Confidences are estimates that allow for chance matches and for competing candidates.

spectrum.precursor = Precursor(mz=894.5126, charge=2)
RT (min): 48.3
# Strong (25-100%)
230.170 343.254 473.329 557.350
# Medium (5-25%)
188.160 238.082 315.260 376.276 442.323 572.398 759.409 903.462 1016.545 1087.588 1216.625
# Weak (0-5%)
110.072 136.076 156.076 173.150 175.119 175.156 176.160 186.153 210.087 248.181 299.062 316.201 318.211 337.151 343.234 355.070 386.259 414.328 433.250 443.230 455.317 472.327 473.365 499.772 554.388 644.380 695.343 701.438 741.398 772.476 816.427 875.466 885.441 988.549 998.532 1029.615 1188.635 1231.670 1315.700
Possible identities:
#1 [+229.1629]-LVDSDGSLAEVPK[+229.1629] (99%)
Molecular formula: C73[13C]8H136N16[15N]2O26
Calculated mass: 1787.0082 Da
Annotated peaks: tag ion = 230.170, a1 = 315.260, b1 = 343.254, y1 = 376.276, a2 = 414.328, b2 = 442.323, y2-H2O = 455.317, y2 = 473.329, y3-H2O = 554.388, b3 = 557.350, y3 = 572.398, b4 = 644.380, y4 = 701.438, b5-H2O = 741.398, b5 = 759.409, y5 = 772.476, b6 = 816.427, a7 = 875.466, b7 = 903.462, a8 = 988.549, b8-H2O = 998.532, b8 = 1016.545, y8 = 1029.615, b9 = 1087.588, a10 = 1188.635, b10 = 1216.625, y10 = 1231.670, b11 = 1315.700

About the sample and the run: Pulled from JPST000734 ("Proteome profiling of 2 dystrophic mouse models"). Species of origin: Mus musculus. Sample details: strain: C57BL/6 background; material: tibialis anterior muscle; health: mixed: healthy and Duchenne muscular dystrophy models; multiplexed genotypes: wild type, mdx, mdx52 (3 mice each); fraction: IEF fraction 15. Protease: trypsin. The instrument was Q Exactive, and the fragmentation method was HCD.